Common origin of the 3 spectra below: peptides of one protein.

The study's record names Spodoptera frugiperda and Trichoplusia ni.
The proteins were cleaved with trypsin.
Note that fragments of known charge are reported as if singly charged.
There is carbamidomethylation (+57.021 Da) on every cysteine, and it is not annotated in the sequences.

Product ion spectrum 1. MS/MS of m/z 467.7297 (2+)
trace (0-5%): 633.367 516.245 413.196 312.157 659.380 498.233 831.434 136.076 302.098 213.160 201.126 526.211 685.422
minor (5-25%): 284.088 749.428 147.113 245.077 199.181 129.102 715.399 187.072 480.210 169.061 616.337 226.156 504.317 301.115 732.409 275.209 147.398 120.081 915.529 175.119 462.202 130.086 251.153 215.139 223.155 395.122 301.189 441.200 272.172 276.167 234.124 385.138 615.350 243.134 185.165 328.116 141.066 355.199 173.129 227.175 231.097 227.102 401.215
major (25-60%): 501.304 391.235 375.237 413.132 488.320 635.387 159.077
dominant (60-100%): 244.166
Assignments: 120.08 -> F immonium, 129.10 -> y1-H2O, 130.09 -> y1-NH3, 147.11 -> y1, 159.08 -> a2, 169.06 -> b2-H2O, 187.07 -> b2, 226.16 -> y2-H2O, 244.17 -> y2, 284.09 -> b3-H2O, 302.10 -> b3, 391.24 -> y3, 413.13 -> b4-H2O, 504.32 -> y4, 526.21 -> b5-H2O, 615.35 -> y5-H2O, 616.34 -> y5-NH3, 633.37 -> y5
Candidate: EGDELFPK (99%)

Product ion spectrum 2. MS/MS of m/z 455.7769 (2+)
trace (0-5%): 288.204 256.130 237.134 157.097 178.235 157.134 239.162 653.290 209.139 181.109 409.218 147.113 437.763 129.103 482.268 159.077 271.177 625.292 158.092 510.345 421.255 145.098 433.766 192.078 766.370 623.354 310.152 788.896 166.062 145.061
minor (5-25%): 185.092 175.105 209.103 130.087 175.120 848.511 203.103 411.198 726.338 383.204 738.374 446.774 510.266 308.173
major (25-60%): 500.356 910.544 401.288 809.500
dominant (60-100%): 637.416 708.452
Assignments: 158.09 -> y1-NH3, 175.12 -> y1, 181.11 -> int(AH-CO), 185.09 -> b2-H2O, 203.10 -> b2, 209.10 -> int(AH), 209.14 -> int(HV-CO), 237.13 -> int(HV), 256.13 -> b3-H2O, 271.18 -> y2-NH3, 288.20 -> y2, 308.17 -> int(AHV), 310.15 -> int(TAH), 383.20 -> a4, 401.29 -> y3, 409.22 -> int(TAHV), 411.20 -> b4, 421.26 -> int(AHVL), 446.77 -> precursor-H2O++, 500.36 -> y4, 510.27 -> b5, 623.35 -> b6, 637.42 -> y5, 708.45 -> y6, 809.50 -> y7, 910.54 -> precursor
Candidate: TTAHVLIR (99%)

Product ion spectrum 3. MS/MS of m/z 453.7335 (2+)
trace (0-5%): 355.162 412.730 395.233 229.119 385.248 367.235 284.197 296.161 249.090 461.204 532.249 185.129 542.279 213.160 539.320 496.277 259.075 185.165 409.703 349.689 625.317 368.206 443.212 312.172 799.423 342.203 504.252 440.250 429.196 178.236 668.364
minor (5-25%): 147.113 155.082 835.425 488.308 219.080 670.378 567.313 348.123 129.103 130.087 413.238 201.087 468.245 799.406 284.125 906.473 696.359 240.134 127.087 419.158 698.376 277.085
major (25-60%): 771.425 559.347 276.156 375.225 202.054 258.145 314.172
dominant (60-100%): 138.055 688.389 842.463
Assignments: 129.10 -> y1-H2O, 130.09 -> y1-NH3, 147.11 -> y1, 155.08 -> b2-CH4SO, 185.13 -> int(AL), 185.17 -> int(LV-CO), 201.09 -> int(EA), 213.16 -> int(LV), 219.08 -> b2, 229.12 -> int(VE), 249.09 -> int(M[+15.9949]E-CO), 258.15 -> y2-H2O, 259.08 -> int(M[+15.9949]E-H2O), 276.16 -> y2, 277.09 -> int(M[+15.9949]E), 284.13 -> b3-CH4SO, 284.20 -> int(ALV), 296.16 -> int(EAL-H2O), 314.17 -> int(EAL), 342.20 -> int(LVE), 348.12 -> b3, 355.16 -> b4-CH4SO, 375.23 -> y3, 409.70 -> y7-NH3++, 413.24 -> int(EALV), 419.16 -> b4, 461.20 -> int(M[+15.9949]EAL), 468.25 -> b5-CH4SO, 488.31 -> y4, 504.25 -> a5, 532.25 -> b5, 559.35 -> y5, 567.31 -> b6-CH4SO, 670.38 -> y6-H2O, 688.39 -> y6, 696.36 -> b7-CH4SO, 771.43 -> y7-CH4SO, 835.43 -> y7
Candidate: AM[+15.9949]EALVEK (99%)

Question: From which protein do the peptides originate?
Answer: Aldose reductase-like (LOC113507907, A0A7E5X2H5, Trichoplusia ni).

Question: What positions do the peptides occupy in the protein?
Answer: EGDELFPK (119-126), AMEALVEK (145-152), TTAHVLIR (243-250).

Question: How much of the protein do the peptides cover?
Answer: Residue count: 24 covered of 314 total (8%).